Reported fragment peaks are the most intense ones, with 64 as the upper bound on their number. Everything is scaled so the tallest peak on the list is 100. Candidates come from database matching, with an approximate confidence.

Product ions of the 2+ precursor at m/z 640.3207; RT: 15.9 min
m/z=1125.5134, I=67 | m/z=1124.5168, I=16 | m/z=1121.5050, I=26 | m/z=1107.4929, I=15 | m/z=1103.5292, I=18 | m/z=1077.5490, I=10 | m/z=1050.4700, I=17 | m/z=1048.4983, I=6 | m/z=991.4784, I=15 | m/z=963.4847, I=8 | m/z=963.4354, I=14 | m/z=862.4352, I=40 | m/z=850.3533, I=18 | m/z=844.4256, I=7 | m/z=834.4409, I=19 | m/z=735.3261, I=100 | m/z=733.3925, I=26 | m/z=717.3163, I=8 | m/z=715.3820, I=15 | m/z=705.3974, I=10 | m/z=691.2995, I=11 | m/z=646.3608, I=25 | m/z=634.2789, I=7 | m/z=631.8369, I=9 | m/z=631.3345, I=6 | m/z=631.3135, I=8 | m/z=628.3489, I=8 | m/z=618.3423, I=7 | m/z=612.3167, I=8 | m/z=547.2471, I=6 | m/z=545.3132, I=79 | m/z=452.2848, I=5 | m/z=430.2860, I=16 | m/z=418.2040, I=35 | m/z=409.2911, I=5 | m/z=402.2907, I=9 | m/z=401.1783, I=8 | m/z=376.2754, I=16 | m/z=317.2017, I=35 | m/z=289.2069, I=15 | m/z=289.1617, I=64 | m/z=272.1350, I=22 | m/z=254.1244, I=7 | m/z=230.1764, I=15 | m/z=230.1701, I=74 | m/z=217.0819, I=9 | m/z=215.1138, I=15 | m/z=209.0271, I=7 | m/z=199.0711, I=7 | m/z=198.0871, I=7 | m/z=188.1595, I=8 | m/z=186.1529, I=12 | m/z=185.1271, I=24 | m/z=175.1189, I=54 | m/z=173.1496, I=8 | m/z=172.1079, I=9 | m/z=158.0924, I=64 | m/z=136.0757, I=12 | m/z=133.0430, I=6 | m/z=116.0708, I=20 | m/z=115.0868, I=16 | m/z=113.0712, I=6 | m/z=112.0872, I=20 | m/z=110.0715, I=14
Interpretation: (tmt)-SLDTSEEGGR
Confidence: 0.99
Mods: a TMT 6/10/11-plex tag on the N-terminus | Share of listed intensity explained: 68% | Bond coverage: 9 of 9 | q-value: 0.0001 | Protein's organism: Homo sapiens | Neutral mass: 1278.627 Da | Order not fixed by the main ion series: none
Identified fragments: y7 at 735.33; b3 at 545.31; cleaved tag at 230.17; y3 at 289.16; y1-NH3 at 158.09; y1 at 175.12; b6 at 862.44; b1 at 317.20; y4 at 418.20; b5 at 733.39; b4 at 646.36; y3-NH3 at 272.14; immonium R-NH3 at 112.09; a6 at 834.44; y8 at 850.35; b2 at 430.29; a1 at 289.21; y2-NH3 at 215.11; b7 at 991.48; b5-H2O at 715.38; y9 at 963.44; a5 at 705.40; int(DT) at 217.08; a2 at 402.29; y7-H2O at 717.32; b4-H2O at 628.35; precursor-H2O 2+ at 631.31; y4-NH3 at 401.18; a7 at 963.48; b6-H2O at 844.43; y6 at 634.28; int(DT-H2O) at 199.07; b8 at 1048.50; y5 at 547.25

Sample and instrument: The sample material stems from Homo sapiens. Sample conditions: run type: fraction series; material: cells; fraction: 1. Proteolysis was carried out with trypsin. Instrument: Q Exactive HF, HCD.